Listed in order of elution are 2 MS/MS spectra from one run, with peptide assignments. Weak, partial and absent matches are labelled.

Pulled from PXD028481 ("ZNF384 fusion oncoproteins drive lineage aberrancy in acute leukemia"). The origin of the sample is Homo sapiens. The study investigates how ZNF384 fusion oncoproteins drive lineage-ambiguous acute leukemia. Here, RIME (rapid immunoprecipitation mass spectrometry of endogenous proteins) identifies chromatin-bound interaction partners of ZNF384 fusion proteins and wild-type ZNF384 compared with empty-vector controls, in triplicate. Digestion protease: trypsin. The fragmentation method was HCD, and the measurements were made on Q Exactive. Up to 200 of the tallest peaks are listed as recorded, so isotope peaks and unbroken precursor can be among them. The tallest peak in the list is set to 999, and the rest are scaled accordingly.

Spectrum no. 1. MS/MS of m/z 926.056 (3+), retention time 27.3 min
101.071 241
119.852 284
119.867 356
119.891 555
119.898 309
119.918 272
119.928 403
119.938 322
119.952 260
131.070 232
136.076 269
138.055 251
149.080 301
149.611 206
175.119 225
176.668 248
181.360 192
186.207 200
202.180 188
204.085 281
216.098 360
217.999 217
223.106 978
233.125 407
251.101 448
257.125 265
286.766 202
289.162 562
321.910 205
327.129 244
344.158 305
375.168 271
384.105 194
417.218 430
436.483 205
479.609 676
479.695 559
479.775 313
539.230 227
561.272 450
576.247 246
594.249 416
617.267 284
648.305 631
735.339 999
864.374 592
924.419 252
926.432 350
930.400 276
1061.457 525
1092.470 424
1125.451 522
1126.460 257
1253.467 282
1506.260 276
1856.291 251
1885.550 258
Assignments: -
Proposed sequence: unassigned

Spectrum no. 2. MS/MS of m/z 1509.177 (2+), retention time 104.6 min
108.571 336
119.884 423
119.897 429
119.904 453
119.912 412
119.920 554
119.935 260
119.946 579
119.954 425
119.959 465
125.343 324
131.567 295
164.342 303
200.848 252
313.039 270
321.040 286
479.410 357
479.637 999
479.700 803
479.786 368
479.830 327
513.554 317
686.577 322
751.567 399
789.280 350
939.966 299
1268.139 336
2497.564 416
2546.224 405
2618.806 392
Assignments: -
Proposed sequence: none found